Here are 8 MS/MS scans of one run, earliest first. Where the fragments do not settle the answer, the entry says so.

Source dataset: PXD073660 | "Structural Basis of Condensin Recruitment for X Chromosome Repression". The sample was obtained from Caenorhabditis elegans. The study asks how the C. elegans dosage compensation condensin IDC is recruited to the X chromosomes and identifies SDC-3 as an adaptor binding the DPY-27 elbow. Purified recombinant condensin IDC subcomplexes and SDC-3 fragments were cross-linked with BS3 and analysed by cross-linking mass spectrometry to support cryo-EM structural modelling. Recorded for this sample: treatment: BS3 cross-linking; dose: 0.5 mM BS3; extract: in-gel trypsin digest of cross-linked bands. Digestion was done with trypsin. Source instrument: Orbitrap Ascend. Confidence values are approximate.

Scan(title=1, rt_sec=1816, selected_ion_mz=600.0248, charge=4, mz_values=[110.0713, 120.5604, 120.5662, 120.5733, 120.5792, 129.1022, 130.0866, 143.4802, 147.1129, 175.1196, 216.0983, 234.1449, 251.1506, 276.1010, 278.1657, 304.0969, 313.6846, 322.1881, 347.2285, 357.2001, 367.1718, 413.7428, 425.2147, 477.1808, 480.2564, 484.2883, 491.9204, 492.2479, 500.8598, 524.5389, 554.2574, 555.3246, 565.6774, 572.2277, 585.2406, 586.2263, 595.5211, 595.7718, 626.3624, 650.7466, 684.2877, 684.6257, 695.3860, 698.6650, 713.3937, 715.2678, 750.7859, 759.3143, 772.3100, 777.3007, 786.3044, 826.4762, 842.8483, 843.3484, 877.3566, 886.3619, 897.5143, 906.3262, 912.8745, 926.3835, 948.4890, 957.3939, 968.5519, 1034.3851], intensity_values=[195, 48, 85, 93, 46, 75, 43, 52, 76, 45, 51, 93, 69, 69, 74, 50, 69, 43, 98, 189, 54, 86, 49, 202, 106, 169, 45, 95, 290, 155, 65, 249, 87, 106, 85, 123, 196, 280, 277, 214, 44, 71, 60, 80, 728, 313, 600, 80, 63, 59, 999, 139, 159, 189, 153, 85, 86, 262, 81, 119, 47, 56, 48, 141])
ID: [Carbamyl]-MEESRDDQHEEAALSAAHLSK (prob. 85%); else something unlisted (prob. 15%)
Peaks accounted for:
ion	m/z
y(1)+	147.1129
y(2)+	234.1449
y(3)+	347.2285
y(4)+	484.2883
y(5)+	555.3246
y(5)++	278.1657
y(6)+	626.3624
y(6)++	313.6846
y(7)+	713.3937
y(7)++	357.2001
y(8)+	826.4762
y(8)++	413.7428
y(9)+	897.5143
y(10)+	968.5519
y(19)+++	698.6650
b(2)+	304.0969
b(7)+	906.3262
b(8)+	1034.3851
b(9)++	586.2263
b(10)++	650.7466
b(11)++	715.2678
b(11)+++	477.1808
b(12)++	750.7859
b(12)+++	500.8598
b(13)++	786.3044
b(13)+++	524.5389
b(14)++	842.8483
b(15)++	886.3619
b(17)++	957.3939
b(18)+++	684.2877
y(1)-H2O+	129.1022
y(1)-NH3+	130.0866
y(7)-H2O+	695.3860
b(13)-H2O++	777.3007
b(15)-H2O++	877.3566
b(16)-H2O++	912.8745
a(2)+	276.1010
prec-H2O++++	595.5211
prec-NH3++++	595.7718
int HL	251.1506
int AHL	322.1881
int SAAH	367.1718
imm(H)	110.0713
b(18)+++ 13C	684.6257
b(14)++ 13C	843.3484

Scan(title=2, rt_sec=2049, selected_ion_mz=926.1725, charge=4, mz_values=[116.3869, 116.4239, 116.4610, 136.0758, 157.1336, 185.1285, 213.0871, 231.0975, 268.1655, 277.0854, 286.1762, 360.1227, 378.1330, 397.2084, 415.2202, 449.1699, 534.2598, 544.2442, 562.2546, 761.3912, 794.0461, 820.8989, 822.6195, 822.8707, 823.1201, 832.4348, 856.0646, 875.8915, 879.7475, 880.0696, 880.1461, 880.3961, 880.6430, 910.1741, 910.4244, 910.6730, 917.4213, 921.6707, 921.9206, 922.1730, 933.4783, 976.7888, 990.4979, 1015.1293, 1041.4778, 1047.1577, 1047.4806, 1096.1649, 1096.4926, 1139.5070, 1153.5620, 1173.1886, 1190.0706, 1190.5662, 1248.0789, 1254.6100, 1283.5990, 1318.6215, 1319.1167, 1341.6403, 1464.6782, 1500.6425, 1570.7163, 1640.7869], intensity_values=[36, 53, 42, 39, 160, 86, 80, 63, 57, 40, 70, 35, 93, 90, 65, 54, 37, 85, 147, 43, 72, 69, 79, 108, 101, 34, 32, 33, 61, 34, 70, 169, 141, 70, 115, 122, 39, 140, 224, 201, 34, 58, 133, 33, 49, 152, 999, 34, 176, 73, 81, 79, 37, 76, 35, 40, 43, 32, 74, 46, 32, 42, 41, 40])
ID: ALTEM[Oxidation]PDYQAADERPNN[Deamidated]QPTTSTYGTANTENRK (prob. 35%); else ALTEM[Oxidation]PDYQAADERPN[Deamidated]NQPTTSTYGTANTENRK (prob. 35%); else ALTEM[Oxidation]PDYQAADERPNNQ[Deamidated]PTTSTYGTANTENRK (prob. 20%)
The peaks do not settle the modification site.
Peaks accounted for (best match):
ion	m/z
y(6)+	761.3912
y(7)+	832.4348
y(8)+	933.4783
y(9)+	990.4979
y(10)+	1153.5620
y(11)+	1254.6100
y(12)+	1341.6403
y(15)+	1640.7869
y(15)++	820.8989
y(21)++	1190.5662
y(21)+++	794.0461
y(22)++	1248.0789
y(23)++	1283.5990
y(23)+++	856.0646
y(24)++	1319.1167
y(24)+++	879.7475
y(26)++	1464.6782
y(26)+++	976.7888
y(27)+++	1015.1293
y(28)++	1570.7163
y(28)+++	1047.4806
y(29)+++	1096.4926
y(30)+++	1139.5070
y(31)+++	1173.1886
y(31)++++	880.1461
b(2)+	185.1285
b(3)+	286.1762
b(4)+	415.2202
b(5)+	562.2546
b(3)-H2O+	268.1655
b(4)-H2O+	397.2084
b(5)-H2O+	544.2442
a(2)+	157.1336
a(5)+	534.2598
prec-CH4SO++++	910.1741
prec-H2O++++	921.6707
prec-NH3++++	921.9206
int PD	213.0871
int TE	231.0975
int EM[Oxidation]	277.0854
int M[Oxidation]PD	360.1227
int TEM[Oxidation]	378.1330
imm(Y)	136.0758
y(31)++++ 13C	880.3961
y(31)++++ 13C2	880.6430
prec-CH4SO++++ 13C	910.4244
prec-CH4SO++++ 13C2	910.6730
prec-NH3++++ 13C	922.1730

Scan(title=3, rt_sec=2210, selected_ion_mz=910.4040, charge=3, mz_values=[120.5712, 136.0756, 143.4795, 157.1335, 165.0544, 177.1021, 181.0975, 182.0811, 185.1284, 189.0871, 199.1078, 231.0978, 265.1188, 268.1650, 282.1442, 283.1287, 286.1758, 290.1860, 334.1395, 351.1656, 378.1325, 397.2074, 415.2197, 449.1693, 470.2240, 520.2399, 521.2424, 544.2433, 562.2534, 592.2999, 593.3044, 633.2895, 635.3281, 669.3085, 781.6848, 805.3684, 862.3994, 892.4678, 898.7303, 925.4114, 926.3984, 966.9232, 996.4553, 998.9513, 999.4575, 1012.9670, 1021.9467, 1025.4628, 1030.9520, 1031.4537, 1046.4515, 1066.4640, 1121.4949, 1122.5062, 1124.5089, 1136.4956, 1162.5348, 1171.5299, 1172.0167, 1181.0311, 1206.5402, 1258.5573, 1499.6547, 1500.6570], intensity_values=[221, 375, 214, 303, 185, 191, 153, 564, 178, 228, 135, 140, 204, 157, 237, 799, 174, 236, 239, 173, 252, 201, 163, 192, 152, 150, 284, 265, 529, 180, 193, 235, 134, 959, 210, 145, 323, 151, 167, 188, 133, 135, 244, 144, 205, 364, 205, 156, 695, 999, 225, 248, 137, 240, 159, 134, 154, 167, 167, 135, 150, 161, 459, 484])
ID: ALTEM[Oxidation]PDYQAADERPNNQPTTSTY (prob. 90%)
Peaks accounted for:
ion	m/z
y(1)+	182.0811
y(2)+	283.1287
y(6)+	669.3085
y(10)+	1122.5062
b(2)+	185.1284
b(3)+	286.1758
b(4)+	415.2197
b(5)+	562.2534
b(10)+	1136.4956
b(17)++	966.9232
b(18)++	1030.9520
y(2)-H2O+	265.1188
b(3)-H2O+	268.1650
b(4)-H2O+	397.2074
b(5)-H2O+	544.2433
b(12)-CH4SO+	1258.5573
b(18)-H2O++	1021.9467
b(20)-NH3++	1121.4949
b(21)-H2O++	1171.5299
b(21)-NH3++	1172.0167
a(2)+	157.1335
int PT-H2O	181.0975
int TS	189.0871
int PT	199.1078
int TE	231.0978
int TEM[Oxidation]	378.1325
imm(Y)	136.0756
b(18)++ 13C	1031.4537

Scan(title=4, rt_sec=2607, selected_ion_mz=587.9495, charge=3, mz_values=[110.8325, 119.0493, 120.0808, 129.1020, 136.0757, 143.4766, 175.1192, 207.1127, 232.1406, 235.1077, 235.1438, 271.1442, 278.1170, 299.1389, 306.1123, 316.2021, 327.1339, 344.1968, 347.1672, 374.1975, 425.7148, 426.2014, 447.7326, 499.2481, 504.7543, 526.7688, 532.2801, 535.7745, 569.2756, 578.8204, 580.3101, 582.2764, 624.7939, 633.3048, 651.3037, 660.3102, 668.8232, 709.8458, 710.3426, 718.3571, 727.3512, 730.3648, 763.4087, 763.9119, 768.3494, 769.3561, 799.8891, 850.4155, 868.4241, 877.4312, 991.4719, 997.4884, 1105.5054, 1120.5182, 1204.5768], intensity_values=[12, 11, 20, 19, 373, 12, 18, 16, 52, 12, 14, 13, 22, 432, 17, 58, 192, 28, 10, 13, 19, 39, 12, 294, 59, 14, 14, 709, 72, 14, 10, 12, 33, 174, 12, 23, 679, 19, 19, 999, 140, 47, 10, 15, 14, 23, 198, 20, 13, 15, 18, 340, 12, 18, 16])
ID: YYVAQENFPFRD[Carbamidomethyl]R (prob. 70%); else something unlisted (prob. 30%)
Peaks accounted for:
ion	m/z
y(1)+	175.1192
y(2)+	347.1672
y(5)++	374.1975
y(6)++	447.7326
y(7)++	504.7543
y(8)++	569.2756
y(9)++	633.3048
y(10)++	668.8232
y(11)++	718.3571
y(12)++	799.8891
b(2)+	327.1339
b(3)+	426.2014
y(5)-NH3+	730.3648
y(6)-NH3+	877.4312
y(7)-NH3+	991.4719
y(8)-NH3+	1120.5182
y(9)-NH3++	624.7939
y(10)-NH3++	660.3102
y(11)-NH3++	709.8458
a(2)+	299.1389
prec-NH3+++	582.2764
imm(F)	120.0808
imm(Y)	136.0757
y(11)-NH3++ 13C	710.3426

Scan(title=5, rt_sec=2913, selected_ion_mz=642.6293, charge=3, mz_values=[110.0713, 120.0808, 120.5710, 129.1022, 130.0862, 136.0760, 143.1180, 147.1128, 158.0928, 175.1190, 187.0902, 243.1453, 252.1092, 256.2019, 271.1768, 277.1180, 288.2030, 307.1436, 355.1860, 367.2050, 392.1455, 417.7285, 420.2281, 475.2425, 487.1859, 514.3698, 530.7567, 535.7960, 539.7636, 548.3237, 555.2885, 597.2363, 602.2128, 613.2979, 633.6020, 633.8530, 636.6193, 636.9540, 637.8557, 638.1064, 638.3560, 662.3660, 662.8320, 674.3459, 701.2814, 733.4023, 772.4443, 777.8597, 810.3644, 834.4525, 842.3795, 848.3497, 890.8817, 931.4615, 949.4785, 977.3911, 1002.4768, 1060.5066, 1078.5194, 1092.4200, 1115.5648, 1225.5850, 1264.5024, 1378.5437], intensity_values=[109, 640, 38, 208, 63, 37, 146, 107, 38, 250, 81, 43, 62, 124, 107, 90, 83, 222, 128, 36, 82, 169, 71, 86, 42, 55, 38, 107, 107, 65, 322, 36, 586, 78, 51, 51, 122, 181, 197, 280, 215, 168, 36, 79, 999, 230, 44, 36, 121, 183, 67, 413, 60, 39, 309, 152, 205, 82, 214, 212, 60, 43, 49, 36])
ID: M[Oxidation]LE[Dehydrated]DDVFEDTANKIC[Carbamidomethyl]K (prob. 60%); else M[Oxidation]LED[Dehydrated]DVFEDTANKIC[Carbamidomethyl]K (prob. 10%); else something unlisted (prob. 30%)
The peaks do not settle the modification site.
Peaks accounted for (best match):
ion	m/z
y(1)+	147.1128
y(2)+	307.1436
y(3)+	420.2281
y(4)+	548.3237
y(5)+	662.3660
y(6)+	733.4023
y(6)++	367.2050
y(7)+	834.4525
y(7)++	417.7285
y(8)+	949.4785
y(8)++	475.2425
y(9)+	1078.5194
y(9)++	539.7636
y(10)+	1225.5850
y(10)++	613.2979
y(11)++	662.8320
y(13)++	777.8597
b(4)+	487.1859
b(5)+	602.2128
b(6)+	701.2814
b(7)+	848.3497
b(8)+	977.3911
b(9)+	1092.4200
b(11)+	1264.5024
b(12)+	1378.5437
b(14)++	810.3644
y(1)-H2O+	129.1022
y(1)-NH3+	130.0862
y(8)-H2O+	931.4615
y(9)-H2O+	1060.5066
y(9)-H2O++	530.7567
prec-H2O+++	636.6193
prec-NH3+++	636.9540
int NK	243.1453
int FE	277.1180
int FED	392.1455
imm(F)	120.0808

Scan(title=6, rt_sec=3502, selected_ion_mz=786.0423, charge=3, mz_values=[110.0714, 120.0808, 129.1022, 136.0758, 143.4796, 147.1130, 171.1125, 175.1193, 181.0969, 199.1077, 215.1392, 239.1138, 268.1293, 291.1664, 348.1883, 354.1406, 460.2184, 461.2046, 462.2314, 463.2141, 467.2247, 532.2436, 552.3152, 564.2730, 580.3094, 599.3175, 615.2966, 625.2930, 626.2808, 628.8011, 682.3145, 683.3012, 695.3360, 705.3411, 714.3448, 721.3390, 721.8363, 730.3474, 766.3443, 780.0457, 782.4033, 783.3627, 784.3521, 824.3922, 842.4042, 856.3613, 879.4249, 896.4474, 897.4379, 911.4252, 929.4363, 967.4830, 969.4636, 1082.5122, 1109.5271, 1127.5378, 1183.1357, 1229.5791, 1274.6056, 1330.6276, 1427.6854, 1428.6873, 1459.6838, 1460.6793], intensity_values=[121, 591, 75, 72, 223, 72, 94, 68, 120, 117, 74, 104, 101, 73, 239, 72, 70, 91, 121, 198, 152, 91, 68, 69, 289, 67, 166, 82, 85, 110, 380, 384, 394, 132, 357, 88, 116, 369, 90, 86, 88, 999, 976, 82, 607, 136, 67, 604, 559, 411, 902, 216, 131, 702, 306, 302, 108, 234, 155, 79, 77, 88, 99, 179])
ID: HTDILDFSPTFN[Deamidated]AITGYNGSGK (prob. 50%); else HTDILDFSPTFNAITGYN[Deamidated]GSGK (prob. 50%)
The peaks do not settle the modification site.
Peaks accounted for (best match):
ion	m/z
y(1)+	147.1130
y(3)+	291.1664
y(4)+	348.1883
y(5)+	462.2314
y(6)+	625.2930
y(7)+	682.3145
y(8)+	783.3627
y(9)+	896.4474
y(10)+	967.4830
y(11)+	1082.5122
y(12)+	1229.5791
y(12)++	615.2966
y(13)+	1330.6276
y(14)+	1427.6854
y(14)++	714.3448
b(2)+	239.1138
b(3)+	354.1406
b(4)+	467.2247
b(5)+	580.3094
b(6)+	695.3360
b(7)+	842.4042
b(8)+	929.4363
b(10)+	1127.5378
b(10)++	564.2730
b(11)+	1274.6056
b(13)+	1460.6793
y(1)-H2O+	129.1022
y(8)-NH3+	766.3443
y(9)-NH3+	879.4249
y(14)-H2O++	705.3411
b(7)-H2O+	824.3922
b(8)-H2O+	911.4252
b(10)-H2O+	1109.5271
b(11)-H2O++	628.8011
b(13)-H2O++	721.8363
a(5)+	552.3152
int PT-CO	171.1125
int PT-H2O	181.0969
int PT	199.1077
int IT	215.1392
int PTFN[Deamidated]	461.2046
int PTFN[Deamidated]A	532.2436
imm(H)	110.0714
imm(F)	120.0808
imm(Y)	136.0758
y(14)+ 13C	1428.6873

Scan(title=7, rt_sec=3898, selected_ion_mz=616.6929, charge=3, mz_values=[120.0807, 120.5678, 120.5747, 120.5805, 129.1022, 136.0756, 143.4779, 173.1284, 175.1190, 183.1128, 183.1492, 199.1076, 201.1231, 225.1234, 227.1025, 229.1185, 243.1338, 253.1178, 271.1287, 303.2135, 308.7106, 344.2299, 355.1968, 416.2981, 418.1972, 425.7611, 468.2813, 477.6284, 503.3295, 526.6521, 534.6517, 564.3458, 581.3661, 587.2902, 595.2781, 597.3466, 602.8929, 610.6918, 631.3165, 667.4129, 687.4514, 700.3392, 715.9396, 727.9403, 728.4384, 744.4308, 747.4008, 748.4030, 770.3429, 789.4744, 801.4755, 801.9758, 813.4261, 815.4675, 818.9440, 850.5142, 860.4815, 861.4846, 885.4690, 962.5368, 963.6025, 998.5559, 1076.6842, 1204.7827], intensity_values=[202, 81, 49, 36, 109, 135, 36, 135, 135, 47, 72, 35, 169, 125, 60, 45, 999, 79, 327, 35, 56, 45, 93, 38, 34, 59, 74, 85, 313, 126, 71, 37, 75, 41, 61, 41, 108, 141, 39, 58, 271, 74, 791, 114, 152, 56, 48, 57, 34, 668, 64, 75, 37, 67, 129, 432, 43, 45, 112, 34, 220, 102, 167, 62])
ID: [Acetyl]-DIFPEKLIYALSIKR (prob. 70%); else something unlisted (prob. 30%)
Peaks accounted for:
ion	m/z
y(1)+	175.1190
y(2)+	303.2135
y(3)+	416.2981
y(4)+	503.3295
y(5)++	308.7106
y(6)+	687.4514
y(6)++	344.2299
y(7)+	850.5142
y(7)++	425.7611
y(8)+	963.6025
y(9)+	1076.6842
y(10)+	1204.7827
y(10)++	602.8929
y(11)++	667.4129
y(12)++	715.9396
y(12)+++	477.6284
y(13)++	789.4744
y(13)+++	526.6521
y(14)+++	564.3458
b(2)+	271.1287
b(3)+	418.1972
b(7)+	885.4690
b(8)+	998.5559
b(2)-H2O+	253.1178
a(2)+	243.1338
prec-H2O+++	610.6918
int LS-CO	173.1284
int LS-H2O	183.1128
int PE-CO	199.1076
int LS	201.1231
int PE	227.1025
int PEK	355.1968
int PEKL	468.2813
int PEKLI	581.3661
int PEKLIY	744.4308
imm(F)	120.0807
imm(Y)	136.0756

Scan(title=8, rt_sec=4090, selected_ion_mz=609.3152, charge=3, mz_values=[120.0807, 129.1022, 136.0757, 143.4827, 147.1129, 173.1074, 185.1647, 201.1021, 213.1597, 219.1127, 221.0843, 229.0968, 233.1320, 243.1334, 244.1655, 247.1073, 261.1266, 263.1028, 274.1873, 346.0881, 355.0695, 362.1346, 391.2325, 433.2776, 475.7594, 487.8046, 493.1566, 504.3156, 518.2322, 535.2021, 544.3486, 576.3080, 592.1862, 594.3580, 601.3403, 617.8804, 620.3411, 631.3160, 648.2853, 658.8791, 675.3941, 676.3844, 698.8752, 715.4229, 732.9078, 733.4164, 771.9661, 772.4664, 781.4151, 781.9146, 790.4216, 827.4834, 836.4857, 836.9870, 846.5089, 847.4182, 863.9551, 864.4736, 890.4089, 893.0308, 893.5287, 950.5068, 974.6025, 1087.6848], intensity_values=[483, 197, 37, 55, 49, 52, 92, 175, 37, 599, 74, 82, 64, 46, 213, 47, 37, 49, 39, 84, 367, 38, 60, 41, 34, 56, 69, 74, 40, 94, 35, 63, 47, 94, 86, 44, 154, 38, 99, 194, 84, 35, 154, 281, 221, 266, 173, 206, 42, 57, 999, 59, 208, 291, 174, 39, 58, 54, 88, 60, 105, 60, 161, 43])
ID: [Acetyl]-GFDDDFIKLLTQFPK (prob. 80%); else something unlisted (prob. 20%)
Peaks accounted for:
ion	m/z
y(1)+	147.1129
y(2)+	244.1655
y(3)+	391.2325
y(5)+	620.3411
y(6)+	733.4164
y(7)+	846.5089
y(8)+	974.6025
y(8)++	487.8046
y(9)+	1087.6848
y(9)++	544.3486
y(10)++	617.8804
y(11)++	675.3941
y(12)++	732.9078
y(13)++	790.4216
y(14)++	863.9551
y(14)+++	576.3080
b(2)+	247.1073
b(3)+	362.1346
b(5)+	592.1862
y(1)-H2O+	129.1022
y(13)-H2O++	781.4151
y(13)-NH3++	781.9146
b(2)-H2O+	229.0968
a(2)+	219.1127
int FD	263.1028
int DDD	346.0881
int FDDD	493.1566
imm(F)	120.0807